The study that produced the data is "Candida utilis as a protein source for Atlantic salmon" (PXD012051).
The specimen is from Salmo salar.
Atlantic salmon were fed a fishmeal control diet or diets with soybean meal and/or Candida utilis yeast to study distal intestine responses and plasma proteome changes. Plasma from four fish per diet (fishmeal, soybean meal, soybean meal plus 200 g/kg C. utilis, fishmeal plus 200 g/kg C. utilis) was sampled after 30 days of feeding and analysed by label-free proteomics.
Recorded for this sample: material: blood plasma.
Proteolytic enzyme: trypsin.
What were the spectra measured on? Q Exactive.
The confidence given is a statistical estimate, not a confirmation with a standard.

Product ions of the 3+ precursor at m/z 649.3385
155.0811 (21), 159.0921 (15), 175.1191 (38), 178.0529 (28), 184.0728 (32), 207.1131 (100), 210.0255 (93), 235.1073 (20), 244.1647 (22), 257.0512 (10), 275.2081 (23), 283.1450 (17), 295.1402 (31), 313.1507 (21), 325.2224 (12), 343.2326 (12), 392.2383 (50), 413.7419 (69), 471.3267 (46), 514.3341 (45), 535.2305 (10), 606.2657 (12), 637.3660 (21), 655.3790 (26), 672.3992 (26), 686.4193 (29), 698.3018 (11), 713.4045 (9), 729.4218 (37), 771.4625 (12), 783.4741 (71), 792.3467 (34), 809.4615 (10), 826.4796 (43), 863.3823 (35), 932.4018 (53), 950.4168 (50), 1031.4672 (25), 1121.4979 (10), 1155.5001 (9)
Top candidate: AYFSHWASVAPGSAPVK(carb)K (confidence 70%) or AYFSHWASVAPGSAPVKK(carb) (confidence 20%)
Precursor neutral mass: 1944.994 Da
Peak labels (top candidate): 514.3341 (y4) | 672.3992 (y6) | 729.4218 (y7) | 826.4796 (y8) | 413.7419 (y8++) | 235.1073 (b2) | 606.2657 (b5) | 792.3467 (b6) | 863.3823 (b7) | 950.4168 (b8) | 655.3790 (y6-NH3) | 932.4018 (b8-H2O) | 1031.4672 (b9-H2O) | 207.1131 (a2) | 155.0811 (internal PG) | 313.1507 (internal APGS) | 535.2305 (internal YFSH) | 159.0921 (immonium W)